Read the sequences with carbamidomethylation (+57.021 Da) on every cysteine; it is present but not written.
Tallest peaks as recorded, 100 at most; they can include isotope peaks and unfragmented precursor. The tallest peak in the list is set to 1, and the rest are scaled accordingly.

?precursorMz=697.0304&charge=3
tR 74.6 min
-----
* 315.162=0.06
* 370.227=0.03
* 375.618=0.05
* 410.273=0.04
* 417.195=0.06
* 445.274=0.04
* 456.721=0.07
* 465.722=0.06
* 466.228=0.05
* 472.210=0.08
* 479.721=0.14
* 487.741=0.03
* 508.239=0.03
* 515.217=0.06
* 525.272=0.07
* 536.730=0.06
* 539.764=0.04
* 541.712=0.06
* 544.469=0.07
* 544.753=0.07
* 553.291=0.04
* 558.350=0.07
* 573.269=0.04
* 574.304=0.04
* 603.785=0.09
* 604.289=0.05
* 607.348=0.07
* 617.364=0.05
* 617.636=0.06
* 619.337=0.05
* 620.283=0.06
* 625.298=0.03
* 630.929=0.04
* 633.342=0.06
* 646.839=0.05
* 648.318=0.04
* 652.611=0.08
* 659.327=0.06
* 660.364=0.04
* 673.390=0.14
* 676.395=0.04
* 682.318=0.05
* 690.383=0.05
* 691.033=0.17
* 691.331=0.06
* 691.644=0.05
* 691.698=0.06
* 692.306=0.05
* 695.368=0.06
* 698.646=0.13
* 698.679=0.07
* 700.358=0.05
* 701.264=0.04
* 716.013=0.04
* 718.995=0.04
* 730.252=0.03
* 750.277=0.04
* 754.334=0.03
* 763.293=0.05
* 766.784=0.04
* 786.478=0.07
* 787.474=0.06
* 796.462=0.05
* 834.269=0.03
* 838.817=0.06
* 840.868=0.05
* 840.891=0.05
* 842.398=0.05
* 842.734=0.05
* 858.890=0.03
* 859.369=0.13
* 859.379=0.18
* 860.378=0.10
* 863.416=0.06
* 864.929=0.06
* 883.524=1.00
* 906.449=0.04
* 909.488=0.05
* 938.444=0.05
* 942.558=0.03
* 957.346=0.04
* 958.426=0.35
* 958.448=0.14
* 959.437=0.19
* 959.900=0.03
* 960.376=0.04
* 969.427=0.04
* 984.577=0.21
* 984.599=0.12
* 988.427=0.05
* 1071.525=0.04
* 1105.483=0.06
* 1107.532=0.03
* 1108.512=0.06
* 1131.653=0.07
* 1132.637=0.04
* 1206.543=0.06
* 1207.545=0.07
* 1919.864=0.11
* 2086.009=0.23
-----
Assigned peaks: y(4) at 445.274; y(5) +L at 558.350; y(6) +D at 673.390; y(7) +I at 786.478; y(8) +P at 883.524; y(9) +T at 984.577; y(10) +F at 1131.653; b(7) at 859.369; b(8) +V at 958.448; b(8) 2+ at 479.721; b(10) +FT at 1206.543; b(10) 2+ at 603.785; y(3)-NH3 at 315.162; y(11)-NH3 2+ at 607.348; b(9)-NH3 2+ at 544.753; p-H2O 3+ at 691.033; b(10) 2+ M+1 at 604.289; y(7) M+1 at 787.474; b(7) M+1 at 860.378; b(10) M+1 at 1207.545
Best hit: MNVRDNEVFTPIDLINAK [0.90]
Molecular formula: C91H149N25O29S | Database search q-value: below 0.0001 | Protein: DNA-directed RNA polymerase subunit beta (rpoB, A5FIJ3) | Protein's organism: Flavobacterium johnsoniae | Order not fixed by the main ion series: M1-E7, I15-K18

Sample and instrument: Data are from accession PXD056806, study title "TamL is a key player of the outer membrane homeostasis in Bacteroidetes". The sample analysed here came from Flavobacterium johnsoniae. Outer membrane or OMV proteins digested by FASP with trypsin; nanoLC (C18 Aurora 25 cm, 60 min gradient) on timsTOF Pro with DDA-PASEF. Experimental condition: medium: CYE medium. Enzymatic digestion was performed using trypsin. MS used: timsTOF Pro.